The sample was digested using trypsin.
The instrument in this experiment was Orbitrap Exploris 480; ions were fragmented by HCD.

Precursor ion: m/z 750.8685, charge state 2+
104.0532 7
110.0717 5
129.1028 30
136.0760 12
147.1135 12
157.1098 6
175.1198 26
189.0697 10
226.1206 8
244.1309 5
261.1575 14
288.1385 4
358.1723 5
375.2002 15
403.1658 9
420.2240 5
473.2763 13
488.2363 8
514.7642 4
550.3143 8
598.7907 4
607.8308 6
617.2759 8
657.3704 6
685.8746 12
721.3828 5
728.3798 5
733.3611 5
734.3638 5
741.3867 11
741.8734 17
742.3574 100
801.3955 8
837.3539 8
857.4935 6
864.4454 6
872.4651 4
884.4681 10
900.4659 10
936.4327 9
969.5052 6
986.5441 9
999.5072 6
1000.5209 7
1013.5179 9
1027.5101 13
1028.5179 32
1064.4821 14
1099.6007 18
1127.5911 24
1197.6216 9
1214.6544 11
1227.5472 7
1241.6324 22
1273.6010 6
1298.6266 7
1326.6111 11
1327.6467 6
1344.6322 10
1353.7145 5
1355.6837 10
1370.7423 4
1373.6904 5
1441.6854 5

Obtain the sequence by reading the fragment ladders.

At charge 2+, a precursor m/z of 750.8685 gives a neutral mass of 1499.722 Da.

With water plus a proton (19.018) as the starting point, the y ladder from the C-terminus reads:
y1 175.1198: +156.1020 = R
y ion 884.4681: +709.3483 = an open gap
y ion 1013.5179: +129.0498 = E
y ion 1273.6010: +260.0831 = a gap consistent with E + M
y ion 1344.6322: +71.0312 = A
From: last y ion; to: whole peptide (MH+); difference: 156.10 = R

b-ion series, N-terminus onward, starting at 1.007 (a proton):
b ion 488.2363: +487.2290 = an open gap
b ion 617.2759: +129.0396 = E
b ion 837.3539: +220.0780 = a gap consistent with G + Y
b ion 936.4327: +99.0788 = V
b ion 1064.4821: +128.0494 = Q
b ion 1227.5472: +163.0651 = Y
b ion 1326.6111: +99.0639 = V
From the final b ion to the full peptide (MH+, water subtracted): 156.11 = R

From these steps alone: RA[260.0831 Da]E[220.0780 Da]VQYVR.

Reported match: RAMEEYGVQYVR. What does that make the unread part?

ME weighs 260.083, for the gap of 260.0831.
YG weighs 220.085, for the gap of 220.0780.
The whole peptide comes to 1499.719 Da, against 1499.722 measured.

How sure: very high
Annotation:
104.05,Imm-M
136.08,Imm-Y
157.11,y1-H2O
175.12,y1
420.22,y3-NH3
488.24,b4
617.28,b5
741.87,precursor-H2O++
742.36,precursor-NH3++
837.35,b7
884.47,y7
936.43,b8
1013.52,y8
1064.48,b9
1227.55,b10
1273.60,y10
1298.63,a11
1326.61,b11
1344.63,y11
Likely interfering peptide: MGVDIERVQVNNK (2+), giving y1 147.11, b2 189.07, y2 261.16, b3 288.14, y3 375.20, b4 403.17, b7 801.40, b8 900.47, y8 986.54, b10 1127.59, y10 1214.65, b11 1241.63, b12 1355.68, y12 1370.74